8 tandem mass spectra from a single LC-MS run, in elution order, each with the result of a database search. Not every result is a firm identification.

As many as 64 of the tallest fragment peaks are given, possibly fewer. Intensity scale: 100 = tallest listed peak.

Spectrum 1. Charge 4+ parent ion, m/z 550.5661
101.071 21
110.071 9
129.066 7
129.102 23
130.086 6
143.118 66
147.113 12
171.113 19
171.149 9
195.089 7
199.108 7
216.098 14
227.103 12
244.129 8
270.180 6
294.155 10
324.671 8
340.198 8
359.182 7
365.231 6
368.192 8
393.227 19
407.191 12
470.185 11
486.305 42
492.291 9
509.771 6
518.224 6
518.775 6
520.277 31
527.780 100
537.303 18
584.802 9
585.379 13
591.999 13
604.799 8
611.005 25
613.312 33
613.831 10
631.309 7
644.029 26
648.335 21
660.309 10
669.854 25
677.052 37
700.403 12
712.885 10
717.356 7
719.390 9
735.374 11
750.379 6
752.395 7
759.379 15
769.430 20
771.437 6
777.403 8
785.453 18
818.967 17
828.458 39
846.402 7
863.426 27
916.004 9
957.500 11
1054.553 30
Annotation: y1 = 147.113, y7 = 785.453, y7++ = 393.227, y12++ = 712.885, y13++ = 769.430, y14++ = 818.967, y15+++ = 591.999, y16++ = 916.004, y16+++ = 611.005, y17+++ = 644.029, y18+++ = 677.052, b2 = 171.113, b3 = 270.180, y1-H2O = 129.102, y1-NH3 = 130.086, a2 = 143.118, int(VGH) = 294.155, int(VKH) = 365.231, immonium H = 110.071
Best candidate: GIVVGHVLTC[+71.0371]VKHPNADKLK (prob. 0.90)
Species: Cellulophaga lytica
Likely co-fragmented peptide: KDYLQSQIGNPEGADVPNKK, 4+, precursor 551.04. Ions: b2 = 244.129, b3 = 407.191, y4 = 486.305, b4 = 520.277, b5 = 648.335, y6 = 700.403, y7 = 771.437, y8 = 828.458, b7 = 863.426, y9 = 957.500, y10 = 1054.553

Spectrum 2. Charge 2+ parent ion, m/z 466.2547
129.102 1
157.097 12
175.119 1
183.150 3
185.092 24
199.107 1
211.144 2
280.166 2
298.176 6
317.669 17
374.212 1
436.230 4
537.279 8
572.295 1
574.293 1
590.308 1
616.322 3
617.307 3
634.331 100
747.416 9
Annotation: y1 = 175.119, y4 = 436.230, y5 = 537.279, y6 = 634.331, y6++ = 317.669, y7 = 747.416, y7++ = 374.212, b2 = 185.092, b3 = 298.176, y6-H2O = 616.322, y6-NH3 = 617.307, b3-H2O = 280.166, a2 = 157.097, int(PI-CO) = 183.150, int(PT) = 199.107, int(PI) = 211.144
Best candidate: SPIPTGFGR (prob. 0.99)
Chemical formula: C42H66N12O12 | Species: Cellulophaga lytica | Order not fixed by the main ion series: S1-P2, G6-G8

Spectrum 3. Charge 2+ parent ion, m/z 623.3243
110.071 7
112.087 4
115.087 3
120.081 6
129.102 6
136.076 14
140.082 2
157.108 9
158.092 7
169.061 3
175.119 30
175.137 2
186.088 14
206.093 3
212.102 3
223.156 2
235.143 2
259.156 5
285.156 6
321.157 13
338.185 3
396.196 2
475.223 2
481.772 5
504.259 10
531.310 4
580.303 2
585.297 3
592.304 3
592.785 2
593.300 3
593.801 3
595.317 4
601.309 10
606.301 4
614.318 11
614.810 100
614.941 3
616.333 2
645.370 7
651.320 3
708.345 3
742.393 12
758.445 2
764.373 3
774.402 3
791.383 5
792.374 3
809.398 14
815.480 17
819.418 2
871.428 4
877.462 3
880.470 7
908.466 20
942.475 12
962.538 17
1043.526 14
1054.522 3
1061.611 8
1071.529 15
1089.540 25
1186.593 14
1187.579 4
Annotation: y1 = 175.119, y2 = 338.185, y5 = 595.317, y6 = 742.393, y7 = 871.428, y8 = 942.475, y9 = 1089.540, b4 = 504.259, b5 = 651.320, b6 = 708.345, b7 = 809.398, b8 = 908.466, b9 = 1071.529, y1-H2O = 157.108, y1-NH3 = 158.092, y2-NH3 = 321.157, b7-H2O = 791.383, b7-NH3 = 792.374, b7-H2O++ = 396.196, a8 = 880.470, p-H2O++ = 614.318, p-NH3++ = 614.810, immonium R-NH3 = 112.087, immonium F = 120.081, immonium Y = 136.076
Best candidate: RFAEFGTVYR (prob. 0.99)
Chemical formula: C58H84N16O15 | Species: Cellulophaga lytica | Order not fixed by the main ion series: none

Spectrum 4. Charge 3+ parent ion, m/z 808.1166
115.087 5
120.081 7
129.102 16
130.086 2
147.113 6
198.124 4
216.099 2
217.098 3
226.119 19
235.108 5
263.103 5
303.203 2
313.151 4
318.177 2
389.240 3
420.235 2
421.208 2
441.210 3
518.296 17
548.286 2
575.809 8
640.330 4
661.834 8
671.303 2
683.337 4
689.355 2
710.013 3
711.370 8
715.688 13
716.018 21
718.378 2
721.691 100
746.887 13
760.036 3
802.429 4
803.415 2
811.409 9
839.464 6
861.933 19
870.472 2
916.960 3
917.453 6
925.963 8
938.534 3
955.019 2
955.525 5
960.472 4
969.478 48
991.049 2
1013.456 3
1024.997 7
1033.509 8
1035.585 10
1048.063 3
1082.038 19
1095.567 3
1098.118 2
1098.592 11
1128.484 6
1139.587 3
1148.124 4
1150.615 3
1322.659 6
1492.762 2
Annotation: y1 = 147.113, y3 = 318.177, y5 = 548.286, y10 = 1095.567, y18++ = 955.019, y1-H2O = 129.102, y1-NH3 = 130.086, immonium F = 120.081
Best candidate: KVTNAGITFIGPKPHAIEVMGNK (prob. 0.60)
Likely co-fragmented peptide: FDPQSQTEGLGDDPVKASSYGVK, 3+, precursor 809.06. Ions: b2 = 263.103, y3 = 303.203, y6 = 640.330, y7 = 711.370, y8 = 839.464, y9 = 938.534, y10 = 1035.585, y11 = 1150.615, y13 = 1322.659, y15 = 1492.762

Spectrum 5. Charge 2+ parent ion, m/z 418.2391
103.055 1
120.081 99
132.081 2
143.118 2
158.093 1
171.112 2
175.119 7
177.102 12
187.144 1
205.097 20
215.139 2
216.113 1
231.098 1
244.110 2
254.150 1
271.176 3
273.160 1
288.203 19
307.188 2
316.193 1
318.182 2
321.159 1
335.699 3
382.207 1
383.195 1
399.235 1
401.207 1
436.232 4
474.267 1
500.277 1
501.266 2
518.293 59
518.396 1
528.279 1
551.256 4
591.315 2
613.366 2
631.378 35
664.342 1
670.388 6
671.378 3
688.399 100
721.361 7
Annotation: y1 = 175.119, y2 = 288.203, y4 = 518.293, y5 = 631.378, y5++ = 316.193, y6 = 688.399, b2 = 205.097, b3 = 318.182, y1-NH3 = 158.093, y2-NH3 = 271.176, y3-H2O = 399.235, y4-NH3 = 501.266, y5-H2O = 613.366, y5-H2O++ = 307.188, y6-H2O = 670.388, y6-NH3 = 671.378, y6-H2O++ = 335.699, a2 = 177.102, int(GL-CO) = 143.118, int(GL) = 171.112, int(LT-CO) = 187.144, int(LT) = 215.139, int(TE) = 231.098, immonium F = 120.081
Best candidate: FGLTEIR (prob. 0.99)
Chemical formula: C38H62N10O11 | Species: Cellulophaga lytica | Order not fixed by the main ion series: T4-E5

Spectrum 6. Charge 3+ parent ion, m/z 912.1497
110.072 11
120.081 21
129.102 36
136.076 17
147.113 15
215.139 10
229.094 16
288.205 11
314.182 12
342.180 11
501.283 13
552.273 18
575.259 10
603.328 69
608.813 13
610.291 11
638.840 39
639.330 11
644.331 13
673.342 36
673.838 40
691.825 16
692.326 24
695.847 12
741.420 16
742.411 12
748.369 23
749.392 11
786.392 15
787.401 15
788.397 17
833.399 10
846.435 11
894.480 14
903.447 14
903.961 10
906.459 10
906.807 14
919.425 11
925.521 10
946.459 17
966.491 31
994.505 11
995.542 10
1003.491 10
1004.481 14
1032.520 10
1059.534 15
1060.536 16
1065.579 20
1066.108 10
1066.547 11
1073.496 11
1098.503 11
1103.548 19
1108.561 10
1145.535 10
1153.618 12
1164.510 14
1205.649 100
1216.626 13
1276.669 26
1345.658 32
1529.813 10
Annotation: y1 = 147.113, y10 = 1205.649, y10++ = 603.328, y11 = 1276.669, y11++ = 638.840, y19++ = 1065.579, b8 = 919.425, b9 = 1032.520, b10 = 1103.548, b10++ = 552.273, b11 = 1216.626, b11++ = 608.813, b12 = 1345.658, b12++ = 673.342, b14 = 1529.813, y1-H2O = 129.102, b20-NH3++ = 1108.561, p-NH3+++ = 906.459, immonium F = 120.081, b12++ isotope = 673.838
Best candidate: C[+71.0371]STELGKELALEIAPFSDKEEIIK (prob. 0.90)
Species: Cellulophaga lytica

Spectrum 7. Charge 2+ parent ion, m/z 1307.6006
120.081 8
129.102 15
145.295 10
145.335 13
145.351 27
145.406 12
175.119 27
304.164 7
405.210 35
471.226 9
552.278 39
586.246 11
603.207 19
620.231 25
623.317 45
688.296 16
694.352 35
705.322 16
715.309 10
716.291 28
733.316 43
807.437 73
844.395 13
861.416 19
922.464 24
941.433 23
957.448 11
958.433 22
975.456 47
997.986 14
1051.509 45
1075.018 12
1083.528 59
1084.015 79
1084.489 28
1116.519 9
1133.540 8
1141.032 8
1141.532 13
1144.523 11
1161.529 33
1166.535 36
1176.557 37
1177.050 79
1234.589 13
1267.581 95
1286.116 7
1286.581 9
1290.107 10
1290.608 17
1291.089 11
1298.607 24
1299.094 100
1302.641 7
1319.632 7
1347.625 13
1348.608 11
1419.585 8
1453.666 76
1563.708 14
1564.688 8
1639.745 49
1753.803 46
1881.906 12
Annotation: y1 = 175.119, y2 = 304.164, y3 = 405.210, y4 = 552.278, y5 = 623.317, y6 = 694.352, y7 = 807.437, y8 = 922.464, y9 = 1051.509, y10 = 1166.535, y11 = 1267.581, y12 = 1453.666, y13 = 1639.745, y14 = 1753.803, y15++ = 941.433, y16++ = 997.986, y18++ = 1083.528, y19++ = 1141.032, y20++ = 1176.557, b6 = 620.231, b7 = 733.316, b8 = 861.416, b9 = 975.456, b10 = 1161.529, b11 = 1347.625, b13 = 1563.708, y18-NH3++ = 1075.018, b6-NH3 = 603.207, b7-H2O = 715.309, b7-NH3 = 716.291, b8-NH3 = 844.395, b9-H2O = 957.448, b9-NH3 = 958.433, b10-NH3 = 1144.523, a7 = 705.322, a10 = 1133.540, p-H2O++ = 1298.607, p-NH3++ = 1299.094, immonium F = 120.081, y19++ isotope = 1141.532, y20++ isotope = 1177.050
Best candidate: FDADGNLKNWWTDEDLAAFTER (prob. 0.99)
Chemical formula: C117H164N30O39 | Species: Cellulophaga lytica | Order not fixed by the main ion series: F1-D2, G5-N6

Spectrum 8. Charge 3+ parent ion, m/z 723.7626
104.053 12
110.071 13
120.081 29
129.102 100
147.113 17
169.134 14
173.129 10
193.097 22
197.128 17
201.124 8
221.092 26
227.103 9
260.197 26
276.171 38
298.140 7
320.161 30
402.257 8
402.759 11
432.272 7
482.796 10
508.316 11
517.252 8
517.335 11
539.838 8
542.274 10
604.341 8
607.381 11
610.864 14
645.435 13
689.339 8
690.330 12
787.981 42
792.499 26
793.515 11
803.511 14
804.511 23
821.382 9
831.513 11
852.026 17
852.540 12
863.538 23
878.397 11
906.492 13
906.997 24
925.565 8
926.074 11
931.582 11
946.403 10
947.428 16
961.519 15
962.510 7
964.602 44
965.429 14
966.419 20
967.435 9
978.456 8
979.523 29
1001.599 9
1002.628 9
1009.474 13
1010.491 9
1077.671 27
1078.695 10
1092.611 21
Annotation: y1 = 147.113, y2 = 260.197, y5 = 517.335, y6 = 645.435, y7 = 792.499, y8 = 863.538, y8++ = 432.272, y9++ = 482.796, y10 = 1077.671, y15++ = 787.981, y16++ = 852.026, y17++ = 925.565, b2 = 221.092, b3 = 320.161, b9 = 979.523, b10 = 1092.611, y1-H2O = 129.102, b9-H2O = 961.519, a2 = 193.097, immonium F = 120.081, y17++ isotope = 926.074
Best candidate: GYVFKPVTSILTAFKSGILK (prob. 0.99)
Chemical formula: C105H169N23O26 | Species: Cellulophaga lytica | Order not fixed by the main ion series: G1-Y2, P6-S9, S16-I18
Likely co-fragmented peptide: GLSHFFMGSIGEDVANHATIPVVTFKI, 4+, precursor 722.63. Ions: y4 = 508.316, b5 = 542.274, y5 = 607.381, b6 = 689.339

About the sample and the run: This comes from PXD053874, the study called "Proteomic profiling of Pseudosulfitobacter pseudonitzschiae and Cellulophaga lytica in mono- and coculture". The study covers Cellulophaga lytica and Pseudosulfitobacter pseudonitzschiae. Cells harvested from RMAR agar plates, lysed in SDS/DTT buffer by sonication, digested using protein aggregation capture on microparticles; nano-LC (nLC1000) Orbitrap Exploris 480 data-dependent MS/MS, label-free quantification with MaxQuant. Conditions of this sample: material: cells from agar colonies; medium: RMAR agar (1.2% agar). The digest was prepared with trypsin. MS2 spectra: HCD, acquired on Orbitrap Exploris 480.